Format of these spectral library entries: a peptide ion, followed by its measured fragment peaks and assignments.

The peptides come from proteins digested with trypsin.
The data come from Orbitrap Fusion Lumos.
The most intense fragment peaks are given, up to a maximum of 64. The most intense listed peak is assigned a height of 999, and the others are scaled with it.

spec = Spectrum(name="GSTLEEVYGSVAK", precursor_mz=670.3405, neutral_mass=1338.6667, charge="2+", mzs=np.array([129.102, 130.086, 136.075, 145.060, 147.113, 169.133, 182.092, 183.076, 187.144, 197.128, 200.103, 200.139, 201.124, 210.087, 215.139, 218.149, 226.118, 228.097, 229.098, 243.134, 246.108, 259.092, 290.113, 295.175, 296.156, 313.187, 315.166, 317.218, 326.169, 331.198, 341.181, 357.139, 358.161, 372.176, 389.181, 404.250, 407.192, 425.199, 452.212, 455.214, 460.226, 461.271, 470.222, 471.239, 473.226, 488.243, 518.223, 536.234, 599.270, 617.287, 624.334, 635.301, 647.266, 665.279, 723.402, 746.335, 834.430, 852.444, 945.462, 963.475, 981.486, 1094.569, 1177.604, 1195.612]), intensities=np.array([57, 38, 42, 27, 98, 63, 53, 24, 237, 62, 38, 32, 28, 240, 137, 202, 34, 609, 26, 109, 89, 73, 51, 79, 51, 72, 48, 112, 69, 72, 130, 40, 59, 57, 78, 127, 38, 39, 36, 36, 36, 384, 42, 25, 25, 39, 41, 27, 37, 52, 639, 30, 59, 32, 428, 38, 98, 707, 34, 173, 999, 270, 90, 31]), ann=["y_1-H2O+", "y_1-NH3+", "imm(Y)", "b_2+", "y_1+", "", "", "", "int. TL-CO", "int. TL-H2O", "", "y_2-H2O+", "y_2-NH3+", "", "int. TL", "y_2+", "", "b_3-H2O+", "", "int. LE", "b_3+", "int. EE", "", "", "", "", "int. GSVA", "y_3+", "", "", "b_4-H2O+", "", "int. EEV", "int. LEE", "", "y_4+", "int. VYGS", "", "", "", "", "y_5+", "b_5-H2O+", "", "int. TLEE", "", "", "", "b_6-H2O+", "", "y_6+", "", "", "", "y_7+", "", "y_8-H2O+", "y_8+", "", "y_9-H2O+", "y_9+", "y_10+", "y_11-H2O+", "y_11+"])
Confidence: 0.99

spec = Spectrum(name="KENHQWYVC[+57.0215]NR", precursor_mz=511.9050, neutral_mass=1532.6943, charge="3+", mzs=np.array([101.070, 104.052, 110.070, 120.080, 123.583, 129.102, 130.064, 130.085, 136.074, 147.112, 156.075, 159.091, 175.118, 176.872, 178.212, 181.796, 226.116, 235.106, 244.125, 252.108, 255.126, 258.141, 261.152, 278.153, 294.179, 308.169, 319.658, 338.063, 348.134, 365.181, 369.713, 381.158, 381.212, 389.683, 398.197, 398.439, 403.676, 416.683, 432.160, 449.191, 464.222, 473.226, 492.213, 494.240, 503.276, 506.560, 509.238, 548.258, 601.358, 620.274, 632.316, 637.302, 650.307, 685.781, 695.290, 711.322, 763.401, 795.369, 897.395, 1025.450]), intensities=np.array([105, 86, 190, 108, 38, 520, 83, 74, 199, 259, 56, 339, 96, 65, 110, 45, 68, 66, 49, 110, 78, 49, 125, 310, 95, 56, 49, 63, 92, 151, 137, 81, 69, 77, 104, 55, 96, 57, 89, 309, 72, 83, 145, 267, 232, 71, 211, 696, 101, 113, 89, 78, 76, 89, 99, 999, 94, 91, 568, 88]), ann=["imm(Q)", "", "imm(H)", "", "", "", "", "", "imm(Y)", "", "", "imm(W)", "y_1+", "", "", "", "", "", "", "int. NH", "b_4++", "b_2+", "", "", "", "", "", "", "", "", "", "", "", "", "", "", "b_6-NH3++", "", "y_3-NH3+", "y_3+", "", "", "b_4-NH3+", "", "", "", "b_4+", "y_4+", "", "b_5-NH3+", "", "b_5+", "", "", "", "y_5+", "", "", "y_6+", "y_7+"])
Confidence: 0.99